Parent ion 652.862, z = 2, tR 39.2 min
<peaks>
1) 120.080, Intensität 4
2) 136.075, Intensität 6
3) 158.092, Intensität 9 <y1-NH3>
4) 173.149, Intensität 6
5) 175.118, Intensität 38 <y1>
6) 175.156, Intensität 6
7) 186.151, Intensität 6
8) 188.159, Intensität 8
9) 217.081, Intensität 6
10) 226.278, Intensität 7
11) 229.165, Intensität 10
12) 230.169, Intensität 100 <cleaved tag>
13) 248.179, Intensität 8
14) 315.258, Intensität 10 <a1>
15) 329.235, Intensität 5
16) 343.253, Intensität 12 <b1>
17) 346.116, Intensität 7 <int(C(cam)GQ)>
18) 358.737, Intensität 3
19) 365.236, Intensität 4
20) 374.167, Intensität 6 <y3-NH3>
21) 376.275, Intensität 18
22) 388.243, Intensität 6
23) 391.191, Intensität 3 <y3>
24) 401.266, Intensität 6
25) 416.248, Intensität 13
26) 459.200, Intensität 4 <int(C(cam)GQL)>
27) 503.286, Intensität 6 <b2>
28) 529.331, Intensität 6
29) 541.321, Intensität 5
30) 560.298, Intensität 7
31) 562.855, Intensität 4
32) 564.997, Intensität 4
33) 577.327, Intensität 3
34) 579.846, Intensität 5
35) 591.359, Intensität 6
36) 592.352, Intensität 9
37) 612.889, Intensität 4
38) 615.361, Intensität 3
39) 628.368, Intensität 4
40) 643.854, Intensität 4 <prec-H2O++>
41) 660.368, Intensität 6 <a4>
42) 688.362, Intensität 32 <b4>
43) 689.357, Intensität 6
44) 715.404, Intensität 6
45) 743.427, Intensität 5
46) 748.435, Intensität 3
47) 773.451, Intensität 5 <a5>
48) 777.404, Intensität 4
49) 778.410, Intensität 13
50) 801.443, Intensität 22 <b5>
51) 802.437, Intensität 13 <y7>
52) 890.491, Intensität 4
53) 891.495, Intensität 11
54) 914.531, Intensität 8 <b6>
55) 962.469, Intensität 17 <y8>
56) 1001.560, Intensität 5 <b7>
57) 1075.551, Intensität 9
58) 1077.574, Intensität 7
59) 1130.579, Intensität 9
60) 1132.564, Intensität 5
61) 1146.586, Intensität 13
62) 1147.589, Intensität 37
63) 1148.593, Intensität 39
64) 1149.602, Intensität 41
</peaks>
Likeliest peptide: (tmt)-LC(cam)GQLLSER [99%]
Formula: C52[13C]4H98N15[15N]O17S
Share of listed intensity explained: 44%
Species: Homo sapiens

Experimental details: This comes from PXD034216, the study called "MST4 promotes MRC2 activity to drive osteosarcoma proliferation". In terms of species, the sample is from Homo sapiens. Recorded for this sample: strain: SaOS-2; material: osteosarcoma cells; tmt mix: MST4 overexpression and empty vector control, three replicates each. Digestion of the proteins employed trypsin. Fragment spectra were generated by HCD and measured on Orbitrap Fusion.